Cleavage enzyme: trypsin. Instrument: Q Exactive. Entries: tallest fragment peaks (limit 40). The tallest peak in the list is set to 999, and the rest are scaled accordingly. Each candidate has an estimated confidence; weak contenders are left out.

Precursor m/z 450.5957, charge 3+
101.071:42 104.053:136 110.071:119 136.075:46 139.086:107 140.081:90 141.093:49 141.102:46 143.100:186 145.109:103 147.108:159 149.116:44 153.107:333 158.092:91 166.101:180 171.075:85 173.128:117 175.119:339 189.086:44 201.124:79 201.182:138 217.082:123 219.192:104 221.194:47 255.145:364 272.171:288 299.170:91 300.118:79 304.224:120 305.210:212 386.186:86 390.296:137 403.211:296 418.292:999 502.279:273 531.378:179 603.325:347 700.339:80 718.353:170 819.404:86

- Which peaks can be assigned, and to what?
  - imm M, 104.05
- y1-NH3, 158.09
- internal-LS-CO, 173.13
- y1, 175.12
- internal-SE-CO, 189.09
- internal-LS, 201.12
- internal-SE, 217.08
- y2-NH3, 255.15
- y2, 272.17
- whole tag, 305.21
- y3-NH3, 386.19
- a1, 390.30
- y3, 403.21
- b1, 418.29
- y4, 502.28
- b2, 531.38
- y5, 603.33
- y7, 819.40

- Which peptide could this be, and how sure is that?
  (+304.21)-LLSETVMPR - 0.99

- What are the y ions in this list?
  y1, y2, y3, y4, y5 and y7.

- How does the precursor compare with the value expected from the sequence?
  Against the calculated m/z of 450.5970, the error is -2.9 ppm.

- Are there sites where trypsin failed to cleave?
  There are none.

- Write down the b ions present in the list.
  b1 and b2.